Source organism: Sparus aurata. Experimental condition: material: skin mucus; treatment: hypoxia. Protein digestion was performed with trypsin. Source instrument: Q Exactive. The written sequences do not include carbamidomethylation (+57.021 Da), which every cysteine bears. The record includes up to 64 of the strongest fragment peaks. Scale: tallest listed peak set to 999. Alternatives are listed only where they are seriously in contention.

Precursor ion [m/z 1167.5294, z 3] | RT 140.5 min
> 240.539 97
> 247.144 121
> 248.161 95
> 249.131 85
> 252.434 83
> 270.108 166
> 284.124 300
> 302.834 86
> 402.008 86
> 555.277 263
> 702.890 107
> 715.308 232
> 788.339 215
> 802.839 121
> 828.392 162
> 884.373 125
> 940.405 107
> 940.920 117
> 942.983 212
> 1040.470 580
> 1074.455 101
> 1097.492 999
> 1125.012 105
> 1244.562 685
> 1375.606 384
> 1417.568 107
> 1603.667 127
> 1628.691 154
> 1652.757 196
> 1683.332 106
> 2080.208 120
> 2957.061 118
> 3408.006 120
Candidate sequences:
1. VFPADLDQTAMHGESSYYIMFGPDICGYSTK: strong
Calculated monoisotopic mass: 3499.5411 Da; Mass error: +7.2 ppm; Neutral mass: 3499.566 Da; Residues the ladder does not order: V1-F2, P3-I19, P23-D24, G27-S29, T30-K31
Peak assignments: 247.144 -> b2+ | 248.161 -> y2+ | 270.108 -> int GPD | 284.124 -> int PAD | 555.277 -> y5+ | 715.308 -> y6+ | 828.392 -> y7+ | 1040.470 -> y9+ | 1097.492 -> y10+ | 1244.562 -> y11+ | 1375.606 -> y12+